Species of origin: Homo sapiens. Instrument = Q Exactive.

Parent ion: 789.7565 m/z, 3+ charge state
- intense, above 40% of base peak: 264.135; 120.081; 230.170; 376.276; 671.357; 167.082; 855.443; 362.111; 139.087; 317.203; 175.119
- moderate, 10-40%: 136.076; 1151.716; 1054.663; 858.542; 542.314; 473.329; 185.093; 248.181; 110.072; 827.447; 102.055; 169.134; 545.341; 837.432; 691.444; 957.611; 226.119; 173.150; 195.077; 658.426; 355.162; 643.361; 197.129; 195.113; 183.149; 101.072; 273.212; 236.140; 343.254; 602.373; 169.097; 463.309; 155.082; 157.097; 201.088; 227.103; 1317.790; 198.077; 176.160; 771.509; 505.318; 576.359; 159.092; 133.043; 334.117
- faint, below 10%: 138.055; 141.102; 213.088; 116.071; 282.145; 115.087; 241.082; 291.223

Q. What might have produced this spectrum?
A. (tmt)-SPQEPSPPS(ph)PPVSLISALVR
Certainty: 95%

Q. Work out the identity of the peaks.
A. int. PSP-H2O (264.135); whole tag (230.170); b4 (671.357); b6 (855.443); int. PPS(ph) (362.111); b1 (317.203); y1 (175.119); y11 (1151.716); y10 (1054.663); y8 (858.542); b3 (542.314); a6 (827.447); E immonium (102.055); y5 (545.341); b6-H2O (837.432); y9 (957.611); y6 (658.426); int. PQE (355.162); a4 (643.361); Q immonium (101.072); y13-H3PO4 (1317.790); y7 (771.509); y11²⁺ (576.359); int. PSP (282.145)

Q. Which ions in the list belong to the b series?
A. b1, b3, b4 and b6.